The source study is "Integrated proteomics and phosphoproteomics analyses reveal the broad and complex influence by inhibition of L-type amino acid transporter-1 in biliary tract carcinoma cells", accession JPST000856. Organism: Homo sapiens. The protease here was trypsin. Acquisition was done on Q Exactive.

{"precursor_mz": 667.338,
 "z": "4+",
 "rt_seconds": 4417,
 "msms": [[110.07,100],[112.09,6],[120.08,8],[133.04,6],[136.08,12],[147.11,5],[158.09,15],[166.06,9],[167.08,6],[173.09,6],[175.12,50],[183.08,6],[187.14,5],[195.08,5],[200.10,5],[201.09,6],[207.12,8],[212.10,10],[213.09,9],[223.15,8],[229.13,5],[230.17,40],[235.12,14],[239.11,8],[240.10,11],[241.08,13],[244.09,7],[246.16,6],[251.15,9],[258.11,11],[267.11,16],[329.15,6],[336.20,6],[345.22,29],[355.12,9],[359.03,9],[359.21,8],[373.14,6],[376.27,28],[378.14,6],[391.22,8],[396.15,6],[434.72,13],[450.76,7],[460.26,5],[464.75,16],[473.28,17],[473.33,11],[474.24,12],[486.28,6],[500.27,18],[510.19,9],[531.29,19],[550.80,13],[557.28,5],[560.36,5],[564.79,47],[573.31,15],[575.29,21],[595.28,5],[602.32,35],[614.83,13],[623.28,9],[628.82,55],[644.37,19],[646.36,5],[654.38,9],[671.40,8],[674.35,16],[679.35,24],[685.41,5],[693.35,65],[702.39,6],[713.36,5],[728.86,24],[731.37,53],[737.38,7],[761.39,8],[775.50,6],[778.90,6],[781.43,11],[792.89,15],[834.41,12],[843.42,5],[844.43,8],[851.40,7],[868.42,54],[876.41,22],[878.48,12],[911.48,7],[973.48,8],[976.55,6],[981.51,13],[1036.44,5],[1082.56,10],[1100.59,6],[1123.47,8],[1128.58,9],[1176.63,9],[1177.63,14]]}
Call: [+229.1629]-GLRDQEAEQEAQTIHEENIAR
Match confidence: secure
PTMs: a TMT 6/10/11-plex tag on the N-terminus | Chemical formula: C107[13C]4H181N34[15N]O41 | From protein: RNA polymerase II-associated protein 1 (RPAP1, Q9BWH6) | Precursor neutral mass: 2665.323 Da
Annotation:
110.07  imm H
112.09  imm R-NH3
158.09  y1-NH3
173.09  int(EA-CO)
175.12  y1
183.08  int(EA-H2O)
200.10  int(AQ)
201.09  int(EA)
223.15  int(IH-CO)
229.13  y2-NH3
230.17  cleaved tag
239.11  int(HE-CO)
240.10  int(QE-H2O)
244.09  int(DQ)
246.16  y2
251.15  int(IH)
258.11  int(QE)
267.11  int(HE)
329.15  int(QEA)
336.20  b4^2
355.12  int(DQE-H2O)
373.14  int(DQE)
378.14  int(HEE-H2O)
396.15  int(HEE)
434.72  y7^2
464.75  b6^2
473.28  y4
500.27  b7^2
510.19  int(HEEN)
564.79  b8^2
602.32  y5
628.82  b9^2
654.38  b4-NH3
671.40  b4
693.35  b10^2
713.36  y6-H2O
728.86  b11^2
731.37  y6
792.89  b12^2
843.42  b13^2
851.40  y7-NH3
868.42  y7
911.48  b6-NH3
981.51  y8
1082.56  y9
1100.59  a8
1128.58  b8